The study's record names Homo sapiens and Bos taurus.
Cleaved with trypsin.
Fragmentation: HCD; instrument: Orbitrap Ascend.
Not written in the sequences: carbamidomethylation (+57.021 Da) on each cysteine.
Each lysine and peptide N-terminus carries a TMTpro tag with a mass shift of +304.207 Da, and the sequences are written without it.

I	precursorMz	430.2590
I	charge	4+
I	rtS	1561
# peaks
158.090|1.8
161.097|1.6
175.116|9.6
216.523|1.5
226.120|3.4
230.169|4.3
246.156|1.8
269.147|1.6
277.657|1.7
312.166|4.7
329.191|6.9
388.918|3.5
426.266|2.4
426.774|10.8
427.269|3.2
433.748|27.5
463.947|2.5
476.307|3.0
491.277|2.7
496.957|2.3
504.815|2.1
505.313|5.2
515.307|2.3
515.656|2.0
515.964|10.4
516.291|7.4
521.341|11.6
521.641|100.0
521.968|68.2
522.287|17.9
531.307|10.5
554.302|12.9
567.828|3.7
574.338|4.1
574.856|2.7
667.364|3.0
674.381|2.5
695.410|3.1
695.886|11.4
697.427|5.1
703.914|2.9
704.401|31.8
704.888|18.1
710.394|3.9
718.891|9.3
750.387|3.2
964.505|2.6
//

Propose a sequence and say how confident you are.
KDVGRPQPGR, probability 0.99

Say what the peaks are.
y8++ = 433.75 | y5 = 554.30 | b2++ = 426.77 | y1 = 175.12 | y3 = 329.19 | y3-NH3 = 312.17 | y6 = 710.39 | b5+++ = 388.92 | y7-NH3 = 750.39 | b7++ = 695.41 | b3++ = 476.31 | y9-NH3 = 964.51 | b7+++ = 463.95 | b9+++ = 515.31 | b4++ = 504.82 | y1-NH3 = 158.09 | y5++ = 277.66 | y5-NH3++ = 269.15